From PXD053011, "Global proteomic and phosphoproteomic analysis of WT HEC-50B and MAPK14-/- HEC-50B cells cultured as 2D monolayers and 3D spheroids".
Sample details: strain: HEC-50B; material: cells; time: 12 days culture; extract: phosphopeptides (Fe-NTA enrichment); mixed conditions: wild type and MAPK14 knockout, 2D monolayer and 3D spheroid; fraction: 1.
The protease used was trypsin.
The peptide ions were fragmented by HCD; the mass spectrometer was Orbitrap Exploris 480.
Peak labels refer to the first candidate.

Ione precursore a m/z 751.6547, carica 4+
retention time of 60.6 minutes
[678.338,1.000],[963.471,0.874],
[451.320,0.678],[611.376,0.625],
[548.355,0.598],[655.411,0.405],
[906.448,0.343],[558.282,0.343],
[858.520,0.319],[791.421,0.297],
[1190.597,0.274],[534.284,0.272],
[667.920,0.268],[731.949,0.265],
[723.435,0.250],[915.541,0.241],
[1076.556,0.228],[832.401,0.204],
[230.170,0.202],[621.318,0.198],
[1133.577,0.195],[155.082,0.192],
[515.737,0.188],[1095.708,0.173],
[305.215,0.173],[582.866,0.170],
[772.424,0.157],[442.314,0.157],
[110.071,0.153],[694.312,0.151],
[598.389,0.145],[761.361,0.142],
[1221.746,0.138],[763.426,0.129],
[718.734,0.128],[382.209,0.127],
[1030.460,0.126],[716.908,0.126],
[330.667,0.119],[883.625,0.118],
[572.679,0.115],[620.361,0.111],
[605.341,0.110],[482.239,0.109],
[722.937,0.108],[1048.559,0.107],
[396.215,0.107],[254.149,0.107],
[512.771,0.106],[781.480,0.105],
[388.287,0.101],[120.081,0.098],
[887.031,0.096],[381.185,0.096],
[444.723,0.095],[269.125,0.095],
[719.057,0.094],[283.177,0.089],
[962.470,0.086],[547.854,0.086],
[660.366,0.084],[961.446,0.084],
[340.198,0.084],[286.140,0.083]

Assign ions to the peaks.
- internal GP, 155.082
- internal PGV, 254.149
- internal GGPG, 269.125
- internal GLD, 286.140
- cleaved tag, 305.215
- internal PGVQ, 382.209
- y(2)²⁺, 442.314
- y(1), 451.320
- b(3), 534.284
- y(4)²⁺, 548.355
- y(5)-H3PO4²⁺, 582.866
- y(11)³⁺, 605.341
- y(6)-H3PO4²⁺, 611.376
- b(4), 621.318
- y(6)²⁺, 660.366
- y(7)-H3PO4²⁺, 667.920
- b(5), 678.338
- y(7)²⁺, 716.908
- y(8)-H3PO4²⁺, 731.949
- a(6), 763.426
- y(8)-NH3²⁺, 772.424
- y(9)-H3PO4²⁺, 781.480
- b(6), 791.421
- y(11)-H3PO4²⁺, 858.520
- y(2), 883.625
- y(12)-H3PO4²⁺, 887.031
- b(7), 906.448
- y(13)-H3PO4²⁺, 915.541
- b(8), 963.471
- a(9), 1048.559
- b(9), 1076.556
- y(4), 1095.708
- b(10), 1133.577
- b(11), 1190.597
- y(6)-H3PO4, 1221.746

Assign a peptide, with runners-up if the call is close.
* (+304.21)-GGDSGLDGLGGPGVQLGS(+79.97)PDK(+304.21)K(+304.21) [secure, 99%]

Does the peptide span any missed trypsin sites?
The number of missed sites is 1: after K21.

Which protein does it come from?
Pygopus homolog 1 (PYGO1, Q9Y3Y4), residues 17 to 38.

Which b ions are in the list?
b3, b4, b5, b6, b7, b8, b9, b10 and b11.